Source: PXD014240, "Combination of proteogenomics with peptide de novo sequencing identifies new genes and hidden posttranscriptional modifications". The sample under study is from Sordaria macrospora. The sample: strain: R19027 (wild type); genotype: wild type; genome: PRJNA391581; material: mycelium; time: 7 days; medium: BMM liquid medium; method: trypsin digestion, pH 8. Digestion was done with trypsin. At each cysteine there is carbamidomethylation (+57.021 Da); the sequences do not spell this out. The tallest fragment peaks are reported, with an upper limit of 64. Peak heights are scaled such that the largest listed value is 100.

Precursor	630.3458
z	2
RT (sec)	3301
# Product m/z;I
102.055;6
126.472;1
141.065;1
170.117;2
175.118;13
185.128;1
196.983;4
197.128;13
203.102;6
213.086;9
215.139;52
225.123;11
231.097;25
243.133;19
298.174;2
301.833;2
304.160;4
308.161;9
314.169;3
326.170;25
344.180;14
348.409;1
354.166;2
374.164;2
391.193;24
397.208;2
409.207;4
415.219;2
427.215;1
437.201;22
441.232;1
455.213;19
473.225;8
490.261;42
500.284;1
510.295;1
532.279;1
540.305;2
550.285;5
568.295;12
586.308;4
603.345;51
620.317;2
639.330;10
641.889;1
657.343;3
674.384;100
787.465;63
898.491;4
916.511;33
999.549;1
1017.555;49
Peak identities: 175.12 = y1+ +R, 304.16 = y2+ +E, 391.19 = y3+ +S, 490.26 = y4+ +V, 603.35 = y5+ +I, 674.38 = y6+ +A, 787.47 = y7+ +L, 916.51 = y8+ +E, 1017.56 = y9+ +T, 243.13 = b2+ +EL, 344.18 = b3+ +T, 473.23 = b4+ +E, 586.31 = b5+ +L, 657.34 = b6+ +A, 374.16 = y3-NH3+, 898.49 = y8-H2O+, 999.55 = y9-H2O+, 225.12 = b2-H2O+, 326.17 = b3-H2O+, 455.21 = b4-H2O+, 568.30 = b5-H2O+, 639.33 = b6-H2O+, 102.06 = a1+, 215.14 = a2+, 185.13 = internal LA, 203.10 = internal TE-CO, 213.09 = internal TE-H2O, 231.10 = internal TE, 314.17 = internal ELA, 415.22 = internal TELA
Sequence: ELTELAIVSER [99%]
Mods: none
Error: +0.1 ppm
Explained intensity: 88%
Cleavages seen: 9 of 10
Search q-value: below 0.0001
From protein: Galactokinase (SMACR_03772, A0A8S8ZGU7)
Organism: Sordaria macrospora